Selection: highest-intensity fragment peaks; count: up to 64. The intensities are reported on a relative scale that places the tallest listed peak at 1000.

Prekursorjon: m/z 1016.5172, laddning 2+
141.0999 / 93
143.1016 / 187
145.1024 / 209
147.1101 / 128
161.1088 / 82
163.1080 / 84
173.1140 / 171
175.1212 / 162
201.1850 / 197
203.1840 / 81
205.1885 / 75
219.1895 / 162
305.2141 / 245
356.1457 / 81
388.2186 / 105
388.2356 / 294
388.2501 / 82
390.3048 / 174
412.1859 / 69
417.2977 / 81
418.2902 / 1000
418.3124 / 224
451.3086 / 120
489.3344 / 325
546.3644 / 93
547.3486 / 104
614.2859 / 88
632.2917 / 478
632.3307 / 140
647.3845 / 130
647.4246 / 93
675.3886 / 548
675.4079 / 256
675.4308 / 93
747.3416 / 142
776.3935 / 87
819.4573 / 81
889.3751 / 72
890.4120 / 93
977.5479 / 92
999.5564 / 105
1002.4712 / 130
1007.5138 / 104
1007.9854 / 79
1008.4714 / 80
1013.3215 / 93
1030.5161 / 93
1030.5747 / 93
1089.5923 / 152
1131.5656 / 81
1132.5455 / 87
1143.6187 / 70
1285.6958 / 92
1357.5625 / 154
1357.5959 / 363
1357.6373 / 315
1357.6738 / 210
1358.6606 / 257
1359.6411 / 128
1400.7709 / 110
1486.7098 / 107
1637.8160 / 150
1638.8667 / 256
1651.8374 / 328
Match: (+304.21)-LAGEPEEIAADEDNVR, probability 99%
Modifications: an iTRAQ 8-plex tag on the N-terminus
Chemical formula: C78[13C]7H138N23[15N]O33
Monoisotopic mass: 2031.0063 Da
Precursor mass error: +6.6 ppm
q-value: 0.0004
Neutral mass: 2031.020 Da
Identified fragments:
175.1212 → y1
305.2141 → tag ion
356.1457 → EPE internal
388.2356 → y3
390.3048 → a1
418.2902 → b1
489.3344 → b2
546.3644 → b3
614.2859 → y5-H2O
632.2917 → y5
675.3886 → b4
747.3416 → y6
1002.4712 → y9
1007.5138 → precursor-H2O++
1007.9854 → precursor-NH3++
1030.5161 → b7
1143.6187 → b8
1285.6958 → b10
1357.6373 → y12

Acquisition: Material from Arachis hypogaea was analysed. Cleavage enzyme: trypsin. The mass spectrometer was TripleTOF 5600.